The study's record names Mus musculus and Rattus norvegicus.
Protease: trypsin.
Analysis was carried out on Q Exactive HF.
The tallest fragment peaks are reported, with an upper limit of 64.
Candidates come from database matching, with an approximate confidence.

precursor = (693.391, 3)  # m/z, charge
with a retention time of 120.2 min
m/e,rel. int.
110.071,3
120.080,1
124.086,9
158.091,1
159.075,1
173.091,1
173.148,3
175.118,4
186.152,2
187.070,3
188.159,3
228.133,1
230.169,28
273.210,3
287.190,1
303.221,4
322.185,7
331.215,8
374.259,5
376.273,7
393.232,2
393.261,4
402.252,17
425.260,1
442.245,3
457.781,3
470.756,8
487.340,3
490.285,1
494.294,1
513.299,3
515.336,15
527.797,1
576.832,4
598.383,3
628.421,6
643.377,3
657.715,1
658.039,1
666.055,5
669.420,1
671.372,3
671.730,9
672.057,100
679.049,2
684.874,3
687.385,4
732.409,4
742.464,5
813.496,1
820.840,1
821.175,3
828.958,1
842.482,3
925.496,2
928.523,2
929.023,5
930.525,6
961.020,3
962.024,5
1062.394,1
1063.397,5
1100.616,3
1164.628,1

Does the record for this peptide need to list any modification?
Yes, the peptide carries a TMT 6/10/11-plex tag on the N-terminus, oxidation on M13 and a TMT 6/10/11-plex tag on K15.

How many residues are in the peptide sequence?
15 amino acid residues.

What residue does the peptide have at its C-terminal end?
K, that is, lysine.

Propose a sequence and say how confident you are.
(+229.16)-TALINATGEEVAM(+15.99)RK(+229.16) (very high)

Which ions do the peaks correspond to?
y(1) = 376.273; y(5) 2+ = 425.260; y(8) = 1164.628; b(1) = 331.215; b(2) = 402.252; b(3) = 515.336; b(4) = 628.421; b(5) = 742.464; b(6) = 813.496; b(9) = 1100.616; y(5)-CH4SO 2+ = 393.261; a(1) = 303.221; a(2) = 374.259; a(3) = 487.340; precursor-CH4SO 3+ = 672.057; precursor-H2O 3+ = 687.385; tag ion = 230.169

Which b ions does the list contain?
b1, b2, b3, b4, b5, b6 and b9.